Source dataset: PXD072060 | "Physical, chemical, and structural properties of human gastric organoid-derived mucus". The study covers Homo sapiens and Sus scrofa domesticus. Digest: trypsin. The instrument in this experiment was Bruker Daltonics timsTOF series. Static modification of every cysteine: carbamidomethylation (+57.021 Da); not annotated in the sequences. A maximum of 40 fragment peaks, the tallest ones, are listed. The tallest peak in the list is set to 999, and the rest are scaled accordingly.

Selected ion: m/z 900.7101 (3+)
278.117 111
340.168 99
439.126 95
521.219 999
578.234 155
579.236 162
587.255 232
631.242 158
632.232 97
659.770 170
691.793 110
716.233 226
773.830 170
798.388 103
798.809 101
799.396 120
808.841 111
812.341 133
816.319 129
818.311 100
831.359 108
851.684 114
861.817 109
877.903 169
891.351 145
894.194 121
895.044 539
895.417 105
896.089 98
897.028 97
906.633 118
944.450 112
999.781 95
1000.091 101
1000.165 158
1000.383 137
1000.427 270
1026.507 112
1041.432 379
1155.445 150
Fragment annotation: 278.117: internal YN | 521.219: y(8)++ | 578.234: y(9)++ | 587.255: b(5)+ | 631.242: y(4)+ | 659.770: y(10)++ | 798.809: y(12)++ | 816.319: y(6)+ | 895.044: precursor-NH3+++ | 944.450: b(8)+ | 1000.383: y(15)-NH3++ | 1041.432: y(8)+ | 1155.445: y(9)+
Peptide candidates: {"TPDICPLFCDYYNPQGQCEWH": 0.90}
Bonds covered: 8 of 20; Measured neutral mass: 2699.108 Da; Residues the ladder does not order: T1-C5, P6-F8, D10-Y11, P14-Q15, G16-Q17, C18-H21